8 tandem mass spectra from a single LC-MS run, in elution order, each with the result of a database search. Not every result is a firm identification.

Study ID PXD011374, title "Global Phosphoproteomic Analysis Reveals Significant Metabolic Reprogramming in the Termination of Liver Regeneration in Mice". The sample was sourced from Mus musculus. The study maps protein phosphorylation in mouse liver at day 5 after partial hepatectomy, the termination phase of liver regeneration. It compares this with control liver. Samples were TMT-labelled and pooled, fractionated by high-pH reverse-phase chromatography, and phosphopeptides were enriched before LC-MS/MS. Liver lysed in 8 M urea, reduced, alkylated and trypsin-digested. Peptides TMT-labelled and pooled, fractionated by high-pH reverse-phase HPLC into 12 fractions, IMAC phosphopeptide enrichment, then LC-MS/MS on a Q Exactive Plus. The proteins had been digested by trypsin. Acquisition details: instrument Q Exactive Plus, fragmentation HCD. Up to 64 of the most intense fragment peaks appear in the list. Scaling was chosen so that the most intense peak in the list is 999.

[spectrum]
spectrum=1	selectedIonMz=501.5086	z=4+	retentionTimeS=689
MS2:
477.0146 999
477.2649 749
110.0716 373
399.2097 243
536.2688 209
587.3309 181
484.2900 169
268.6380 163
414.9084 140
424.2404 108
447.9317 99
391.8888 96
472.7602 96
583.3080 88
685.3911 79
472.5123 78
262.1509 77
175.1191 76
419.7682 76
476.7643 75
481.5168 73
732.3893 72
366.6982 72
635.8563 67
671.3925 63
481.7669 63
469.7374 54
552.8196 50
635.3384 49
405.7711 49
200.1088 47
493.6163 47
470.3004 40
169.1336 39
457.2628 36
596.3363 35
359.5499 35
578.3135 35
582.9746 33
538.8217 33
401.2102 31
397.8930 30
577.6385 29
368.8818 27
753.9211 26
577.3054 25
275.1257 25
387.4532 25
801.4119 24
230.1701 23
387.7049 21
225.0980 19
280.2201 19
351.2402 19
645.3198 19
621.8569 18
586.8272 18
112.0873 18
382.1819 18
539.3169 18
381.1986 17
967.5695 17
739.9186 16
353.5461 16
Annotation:
m/z 175.1191: y1
m/z 262.1509: y2
m/z 399.2097: y3
m/z 200.1088: y3(2+)
m/z 536.2688: y4
m/z 268.6380: y4(2+)
m/z 635.3384: y5
m/z 732.3893: y6
m/z 366.6982: y6(2+)
m/z 351.2402: b2(2+)
m/z 419.7682: b3(2+)
m/z 967.5695: b4
m/z 484.2900: b4(2+)
m/z 552.8196: b5(2+)
m/z 368.8818: b5(3+)
m/z 381.1986: y3-H2O
m/z 382.1819: y3-NH3
m/z 801.4119: y7-H3PO4
m/z 401.2102: y7-H3PO4(2+)
m/z 469.7374: y8-H3PO4(2+)
m/z 587.3309: b6-H3PO4(2+)
m/z 635.8563: b7-H3PO4(2+)
m/z 685.3911: b8-H3PO4(2+)
m/z 753.9211: b9-H3PO4(2+)
m/z 477.0146: precursor-H3PO4(4+)
m/z 225.0980: internal HS
m/z 275.1257: internal HH
m/z 110.0716: H immonium
m/z 112.0873: R-NH3 immonium
m/z 230.1701: intact tag
m/z 477.2649: precursor-H3PO4(4+) 13C
Leading candidate: [+229.1629]-K[+229.1629]NHEHS[+79.9663]PVHHSR - 99%
Share of listed intensity explained: 72%
Protein match: USP6 N-terminal-like protein (Usp6nl, Q80XC3)
Neutral mass: 2002.005 Da

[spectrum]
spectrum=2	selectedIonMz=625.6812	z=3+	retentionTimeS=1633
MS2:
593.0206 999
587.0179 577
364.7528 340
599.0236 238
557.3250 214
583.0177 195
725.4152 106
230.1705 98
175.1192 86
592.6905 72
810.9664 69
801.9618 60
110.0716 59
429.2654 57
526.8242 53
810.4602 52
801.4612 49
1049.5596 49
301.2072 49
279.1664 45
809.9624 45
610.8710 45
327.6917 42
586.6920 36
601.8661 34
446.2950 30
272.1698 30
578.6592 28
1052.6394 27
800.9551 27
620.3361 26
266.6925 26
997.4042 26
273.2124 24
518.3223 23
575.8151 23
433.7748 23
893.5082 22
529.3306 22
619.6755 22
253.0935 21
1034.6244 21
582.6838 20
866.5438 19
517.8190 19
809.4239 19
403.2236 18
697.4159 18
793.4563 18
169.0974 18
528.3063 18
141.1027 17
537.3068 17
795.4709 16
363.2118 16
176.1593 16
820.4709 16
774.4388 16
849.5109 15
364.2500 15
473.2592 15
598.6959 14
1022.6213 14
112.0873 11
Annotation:
m/z 175.1192: y1
m/z 266.6925: y2(2+)
m/z 364.7528: y4(2+)
m/z 575.8151: y8(2+)
m/z 301.2072: b1
m/z 429.2654: b2
m/z 557.3250: b3
m/z 725.4152: b5
m/z 893.5082: b7
m/z 1052.6394: y8-H3PO4
m/z 526.8242: y8-H3PO4(2+)
m/z 610.8710: y10-H3PO4(2+)
m/z 1049.5596: b9-H3PO4
m/z 273.2124: a1
m/z 529.3306: a3
m/z 697.4159: a5
m/z 593.0206: precursor-H3PO4(3+)
m/z 619.6755: precursor-H2O(3+)
m/z 141.1027: internal PA-CO
m/z 169.0974: internal PA
m/z 112.0873: R-NH3 immonium
m/z 230.1705: intact tag
Leading candidate: [+229.1629]-AQQPAPASS[+79.9663]PVK[+229.1629]R - 80%; or [+229.1629]-AQQPAPAS[+79.9663]SPVK[+229.1629]R - 20%
The fragments leave the site open.
Protein match: Myocardin-related transcription factor A (Mrtfa, Q8K4J6)
Neutral mass: 1874.022 Da

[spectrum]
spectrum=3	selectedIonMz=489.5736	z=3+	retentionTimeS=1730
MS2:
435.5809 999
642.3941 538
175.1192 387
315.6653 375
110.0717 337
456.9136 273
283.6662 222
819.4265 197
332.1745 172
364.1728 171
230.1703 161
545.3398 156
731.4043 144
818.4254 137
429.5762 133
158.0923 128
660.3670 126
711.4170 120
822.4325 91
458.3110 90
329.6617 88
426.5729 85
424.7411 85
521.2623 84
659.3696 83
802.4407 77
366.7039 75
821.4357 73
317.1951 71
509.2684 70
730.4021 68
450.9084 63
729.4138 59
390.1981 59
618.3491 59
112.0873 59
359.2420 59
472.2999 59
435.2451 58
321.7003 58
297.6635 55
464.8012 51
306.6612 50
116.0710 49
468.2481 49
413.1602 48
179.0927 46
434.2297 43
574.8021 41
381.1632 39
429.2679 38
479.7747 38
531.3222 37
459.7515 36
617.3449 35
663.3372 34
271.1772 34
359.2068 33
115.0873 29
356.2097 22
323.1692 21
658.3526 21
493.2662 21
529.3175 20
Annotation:
m/z 175.1192: y1
m/z 359.2420: y3
m/z 458.3110: y4
m/z 545.3398: y5
m/z 642.3941: y6
m/z 321.7003: y6(2+)
m/z 434.2297: b2
m/z 521.2623: b3
m/z 329.6617: b4(2+)
m/z 413.1602: b5(2+)
m/z 158.0923: y1-NH3
m/z 271.1772: y2-NH3
m/z 711.4170: y7-H3PO4
m/z 356.2097: y7-H3PO4(2+)
m/z 424.7411: y8-H3PO4(2+)
m/z 468.2481: y9-H3PO4(2+)
m/z 364.1728: b5-H3PO4(2+)
m/z 493.2662: a3
m/z 456.9136: precursor-H3PO4(3+)
m/z 110.0717: H immonium
m/z 112.0873: R-NH3 immonium
m/z 230.1703: intact tag
Leading candidate: [+229.1629]-GM[+15.9949]SHS[+79.9663]PSVALR - 99%
Share of listed intensity explained: 42%
Protein match: Prospero homeobox protein 1 (Prox1, P48437)
Neutral mass: 1465.699 Da

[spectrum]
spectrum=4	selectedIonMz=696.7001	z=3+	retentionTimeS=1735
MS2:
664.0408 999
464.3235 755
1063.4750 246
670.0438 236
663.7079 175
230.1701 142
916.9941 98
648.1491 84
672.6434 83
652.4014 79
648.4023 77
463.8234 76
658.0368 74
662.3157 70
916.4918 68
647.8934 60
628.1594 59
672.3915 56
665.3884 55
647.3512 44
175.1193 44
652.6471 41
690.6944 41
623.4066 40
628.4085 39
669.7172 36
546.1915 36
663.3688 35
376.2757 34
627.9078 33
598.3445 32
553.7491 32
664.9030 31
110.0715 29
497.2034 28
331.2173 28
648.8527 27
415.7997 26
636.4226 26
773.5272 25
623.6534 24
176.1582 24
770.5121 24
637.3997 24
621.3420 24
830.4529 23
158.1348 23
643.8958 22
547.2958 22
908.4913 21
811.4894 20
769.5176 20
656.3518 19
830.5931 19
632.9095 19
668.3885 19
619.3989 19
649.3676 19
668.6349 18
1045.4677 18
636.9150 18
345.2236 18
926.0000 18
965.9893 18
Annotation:
m/z 376.2757: y1
m/z 830.5931: y3
m/z 415.7997: y3(2+)
m/z 464.3235: y4(2+)
m/z 663.3688: y8(2+)
m/z 331.2173: b1
m/z 547.2958: b3
m/z 662.3157: b4
m/z 664.9030: y9-H3PO4(2+)
m/z 830.4529: y12-H3PO4(2+)
m/z 1063.4750: b9-H3PO4
m/z 664.0408: precursor-H3PO4(3+)
m/z 690.6944: precursor-H2O(3+)
m/z 230.1701: intact tag
Leading candidate: [+229.1629]-TSEDTSSGS[+79.9663]PPK[+229.1629]K[+229.1629] - 65%; or [+229.1629]-TSEDTS[+79.9663]SGSPPK[+229.1629]K[+229.1629] - 15%; or [+229.1629]-TSEDTSS[+79.9663]GSPPK[+229.1629]K[+229.1629] - 15%
The fragments leave the site open.
Protein match: Apoptosis inhibitor 5 (Api5, O35841)
Neutral mass: 2087.078 Da

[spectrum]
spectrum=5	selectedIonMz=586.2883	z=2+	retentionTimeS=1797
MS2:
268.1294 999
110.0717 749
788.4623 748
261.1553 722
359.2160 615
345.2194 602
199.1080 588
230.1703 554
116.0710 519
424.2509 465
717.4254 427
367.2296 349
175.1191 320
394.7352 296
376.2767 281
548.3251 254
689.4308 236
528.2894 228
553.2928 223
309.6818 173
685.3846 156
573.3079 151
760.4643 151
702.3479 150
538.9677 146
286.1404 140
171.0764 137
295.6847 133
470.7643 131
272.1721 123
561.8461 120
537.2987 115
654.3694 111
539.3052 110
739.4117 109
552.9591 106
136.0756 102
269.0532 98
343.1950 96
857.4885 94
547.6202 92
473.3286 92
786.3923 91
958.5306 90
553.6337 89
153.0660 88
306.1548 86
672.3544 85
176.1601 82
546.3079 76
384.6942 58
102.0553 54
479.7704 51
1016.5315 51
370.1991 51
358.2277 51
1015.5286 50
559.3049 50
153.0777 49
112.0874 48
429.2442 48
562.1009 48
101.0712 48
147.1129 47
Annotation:
m/z 116.0710: y1
m/z 367.2296: b1
m/z 424.2509: b2
m/z 309.6818: b4(2+)
m/z 717.4254: b5
m/z 359.2160: b5(2+)
m/z 788.4623: b6
m/z 394.7352: b6(2+)
m/z 199.1080: y2-H3PO4
m/z 286.1404: y3-H3PO4
m/z 553.2928: y6-H3PO4
m/z 857.4885: b7-H2O
m/z 429.2442: b7-H2O(2+)
m/z 958.5306: b8-H3PO4
m/z 479.7704: b8-H3PO4(2+)
m/z 689.4308: a5
m/z 760.4643: a6
m/z 537.2987: precursor-H3PO4(2+)
m/z 269.0532: internal ST[+79.9663]
m/z 110.0717: H immonium
m/z 230.1703: intact tag
Leading candidate: [+229.1629]-HGPPVAST[+79.9663]P - 75%; or [+229.1629]-HGPPVAS[+79.9663]TP - 20%
The fragments leave the site open.
Protein match: Ras-interacting protein 1 (Rasip1, Q3U0S6)
Neutral mass: 1170.562 Da

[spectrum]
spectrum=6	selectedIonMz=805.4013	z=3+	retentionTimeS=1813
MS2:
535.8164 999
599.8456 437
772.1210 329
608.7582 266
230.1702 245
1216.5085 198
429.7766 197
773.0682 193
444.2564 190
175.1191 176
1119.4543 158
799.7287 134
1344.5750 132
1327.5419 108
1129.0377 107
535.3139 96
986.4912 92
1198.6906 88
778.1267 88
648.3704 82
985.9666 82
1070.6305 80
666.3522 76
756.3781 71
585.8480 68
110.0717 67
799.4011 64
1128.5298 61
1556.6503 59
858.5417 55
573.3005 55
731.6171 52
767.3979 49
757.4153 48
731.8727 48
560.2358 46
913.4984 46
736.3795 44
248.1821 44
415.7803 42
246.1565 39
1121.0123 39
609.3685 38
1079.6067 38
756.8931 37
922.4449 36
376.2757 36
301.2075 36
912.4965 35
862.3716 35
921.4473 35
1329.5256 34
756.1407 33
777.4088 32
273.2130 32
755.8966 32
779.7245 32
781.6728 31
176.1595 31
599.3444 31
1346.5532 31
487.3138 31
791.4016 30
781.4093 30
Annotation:
m/z 175.1191: y1
m/z 246.1565: y2
m/z 444.2564: y4
m/z 573.3005: y5
m/z 862.3716: y7
m/z 1119.4543: y9
m/z 560.2358: y9(2+)
m/z 1216.5085: y10
m/z 608.7582: y10(2+)
m/z 1344.5750: y11
m/z 1556.6503: y13
m/z 301.2075: b1
m/z 858.5417: b4
m/z 429.7766: b4(2+)
m/z 1070.6305: b6
m/z 535.8164: b6(2+)
m/z 1198.6906: b7
m/z 599.8456: b7(2+)
m/z 648.3704: b8(2+)
m/z 921.4473: b12(2+)
m/z 985.9666: b13(2+)
m/z 1327.5419: y11-NH3
m/z 273.2130: a1
m/z 799.4011: precursor-H2O(3+)
m/z 799.7287: precursor-NH3(3+)
m/z 230.1702: intact tag
Leading candidate: [+229.1629]-AAK[+229.1629]EPDQPPC[+57.0215]C[+57.0215]EEPTAR - 99%
Share of listed intensity explained: 64%
Neutral mass: 2413.182 Da

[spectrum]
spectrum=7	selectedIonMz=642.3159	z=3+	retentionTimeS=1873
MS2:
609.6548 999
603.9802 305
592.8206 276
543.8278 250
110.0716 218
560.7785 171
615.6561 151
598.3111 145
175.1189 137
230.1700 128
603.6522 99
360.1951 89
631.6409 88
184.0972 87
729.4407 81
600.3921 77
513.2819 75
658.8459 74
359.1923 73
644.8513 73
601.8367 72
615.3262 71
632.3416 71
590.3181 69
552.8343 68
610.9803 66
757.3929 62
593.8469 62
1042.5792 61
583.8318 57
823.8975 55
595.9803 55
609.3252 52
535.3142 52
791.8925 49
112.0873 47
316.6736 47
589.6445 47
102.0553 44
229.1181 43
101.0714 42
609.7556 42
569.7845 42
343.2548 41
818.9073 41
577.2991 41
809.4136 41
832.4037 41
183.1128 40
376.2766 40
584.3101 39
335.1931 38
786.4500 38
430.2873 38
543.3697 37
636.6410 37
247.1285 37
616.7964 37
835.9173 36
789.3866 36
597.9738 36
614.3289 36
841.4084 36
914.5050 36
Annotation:
m/z 175.1189: y1
m/z 513.2819: y5
m/z 335.1931: y6(2+)
m/z 632.3416: b3
m/z 316.6736: b3(2+)
m/z 360.1951: b4(2+)
m/z 832.4037: b13(2+)
m/z 598.3111: y12-H3PO4(2+)
m/z 614.3289: b3-H2O
m/z 823.8975: b13-NH3(2+)
m/z 609.6548: precursor-H3PO4(3+)
m/z 636.6410: precursor-NH3(3+)
m/z 102.0553: E immonium
m/z 112.0873: R-NH3 immonium
m/z 230.1700: intact tag
Leading candidate: [+229.1629]-RMDSIAGS[+79.9663]ERPGPSR - 65%; or [+229.1629]-RMDS[+79.9663]IAGSERPGPSR - 20%
The fragments leave the site open.
Protein match: 17S U2 SnRNP complex component HTATSF1 (Htatsf1, Q8BGC0)
Neutral mass: 1923.926 Da

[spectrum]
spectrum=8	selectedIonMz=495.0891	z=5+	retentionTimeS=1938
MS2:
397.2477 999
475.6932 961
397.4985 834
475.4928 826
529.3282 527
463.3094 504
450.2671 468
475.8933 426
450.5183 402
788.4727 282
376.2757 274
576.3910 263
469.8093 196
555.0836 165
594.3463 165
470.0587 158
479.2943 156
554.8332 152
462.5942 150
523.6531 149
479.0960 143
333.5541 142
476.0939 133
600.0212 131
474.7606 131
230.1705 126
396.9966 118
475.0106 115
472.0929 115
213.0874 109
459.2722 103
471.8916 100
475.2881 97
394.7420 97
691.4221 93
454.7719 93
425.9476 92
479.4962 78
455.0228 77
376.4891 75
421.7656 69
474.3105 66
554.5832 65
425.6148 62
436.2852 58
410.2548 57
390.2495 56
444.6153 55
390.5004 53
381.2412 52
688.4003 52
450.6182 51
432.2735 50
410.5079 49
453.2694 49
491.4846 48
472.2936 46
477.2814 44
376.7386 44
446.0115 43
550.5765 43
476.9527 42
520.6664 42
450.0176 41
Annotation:
m/z 376.2757: y1
m/z 463.3094: y2
m/z 576.3910: y3
m/z 691.4221: y4
m/z 788.4727: y5
m/z 394.7420: y5(2+)
m/z 333.5541: b5(3+)
m/z 594.3463: b12(3+)
m/z 688.4003: y11-H3PO4(2+)
m/z 475.4928: precursor-H3PO4(5+)
m/z 491.4846: precursor-H2O(5+)
m/z 230.1705: intact tag
m/z 475.6932: precursor-H3PO4(5+) 13C
m/z 475.8933: precursor-H3PO4(5+) 13C2
m/z 476.0939: precursor-H3PO4(5+) 13C3
Leading candidate: [+229.1629]-K[+229.1629]GPTRPPRPGT[+79.9663]PDLSK[+229.1629] - 75%; or [+229.1629]-K[+229.1629]GPT[+79.9663]RPPRPGTPDLSK[+229.1629] - 15%
The fragments leave the site open.
Protein match: WD repeat-containing protein 7 (Wdr7, Q920I9)
Neutral mass: 2470.409 Da